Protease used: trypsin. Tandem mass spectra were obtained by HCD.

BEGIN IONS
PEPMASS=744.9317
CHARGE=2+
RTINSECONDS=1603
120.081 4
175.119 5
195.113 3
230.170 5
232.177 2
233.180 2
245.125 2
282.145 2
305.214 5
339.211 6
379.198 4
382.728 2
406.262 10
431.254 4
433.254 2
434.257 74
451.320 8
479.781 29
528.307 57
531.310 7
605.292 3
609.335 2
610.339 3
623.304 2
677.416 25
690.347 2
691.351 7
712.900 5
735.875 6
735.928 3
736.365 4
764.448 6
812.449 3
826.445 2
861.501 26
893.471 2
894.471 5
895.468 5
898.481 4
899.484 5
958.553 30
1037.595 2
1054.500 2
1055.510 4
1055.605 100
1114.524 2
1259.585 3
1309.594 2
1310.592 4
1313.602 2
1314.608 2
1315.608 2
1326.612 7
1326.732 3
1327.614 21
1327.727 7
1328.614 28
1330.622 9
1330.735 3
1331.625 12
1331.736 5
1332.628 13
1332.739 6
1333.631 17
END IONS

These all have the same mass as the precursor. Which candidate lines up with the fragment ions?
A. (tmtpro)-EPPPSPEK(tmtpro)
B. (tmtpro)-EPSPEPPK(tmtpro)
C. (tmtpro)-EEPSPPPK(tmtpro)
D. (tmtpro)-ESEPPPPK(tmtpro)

(tmtpro)-EPPPSPEK(tmtpro), choice A. Matches (b and y ions) = 13 for A, 7 for B, 4 for C and 4 for D.

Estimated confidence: 0.99
Matched peaks: y1 = 451.320 | y3 = 677.416 | y4 = 764.448 | y4(2+) = 382.728 | y5 = 861.501 | y5(2+) = 431.254 | y6 = 958.553 | y6(2+) = 479.781 | y7 = 1055.605 | y7(2+) = 528.307 | b1 = 434.257 | b2 = 531.310 | b5 = 812.449 | y7-H2O = 1037.595 | a1 = 406.262 | prec-H2O(2+) = 735.928 | PP internal = 195.113 | PPS internal = 282.145 | PPPS internal = 379.198 | PPPSPE internal = 605.292 | intact tag = 305.214